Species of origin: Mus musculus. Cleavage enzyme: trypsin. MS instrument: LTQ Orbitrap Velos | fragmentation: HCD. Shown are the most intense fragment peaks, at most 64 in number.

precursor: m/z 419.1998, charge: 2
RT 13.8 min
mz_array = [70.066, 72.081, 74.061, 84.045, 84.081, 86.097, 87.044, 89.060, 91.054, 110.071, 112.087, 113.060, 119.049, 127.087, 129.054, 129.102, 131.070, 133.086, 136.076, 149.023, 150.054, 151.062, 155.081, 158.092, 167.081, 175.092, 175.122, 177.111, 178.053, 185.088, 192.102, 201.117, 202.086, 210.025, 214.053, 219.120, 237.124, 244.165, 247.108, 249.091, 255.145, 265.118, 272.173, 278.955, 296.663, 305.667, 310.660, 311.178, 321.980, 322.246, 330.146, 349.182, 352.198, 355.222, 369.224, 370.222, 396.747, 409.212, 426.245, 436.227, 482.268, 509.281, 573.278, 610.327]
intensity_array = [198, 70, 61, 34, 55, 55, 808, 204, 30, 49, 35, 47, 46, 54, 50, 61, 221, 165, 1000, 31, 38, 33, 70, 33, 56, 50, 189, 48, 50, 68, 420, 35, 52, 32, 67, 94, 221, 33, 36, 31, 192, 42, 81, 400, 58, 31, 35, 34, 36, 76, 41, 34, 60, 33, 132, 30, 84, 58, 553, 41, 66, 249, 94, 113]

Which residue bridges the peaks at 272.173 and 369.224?
The step is 97.051; proline (P) has residue mass 97.053 and matches it.

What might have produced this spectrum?
- YTM(+15.99)GPPR [0.99]

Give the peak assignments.
Imm-P (70.066), Imm-T (74.061), Imm-R-NH3 (112.087), Imm-Y (136.076), y1-NH3+ (158.092), y1+ (175.122), a2+ (237.124), b2-H2O+ (247.108), y2-NH3+ (255.145), b2+ (265.118), y2+ (272.173), y3-NH3+ (352.198), y3+ (369.224), y4-NH3+ (409.212), y4+ (426.245), y5-CH4SO+ (509.281), y5+ (573.278), y6-CH4SO+ (610.327)

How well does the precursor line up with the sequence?
We calculate m/z 419.1998, so the error is 0.0 ppm.

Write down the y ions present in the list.
y1, y2, y3, y4 and y5.

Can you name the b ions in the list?
b2.

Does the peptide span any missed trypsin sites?
No site was missed.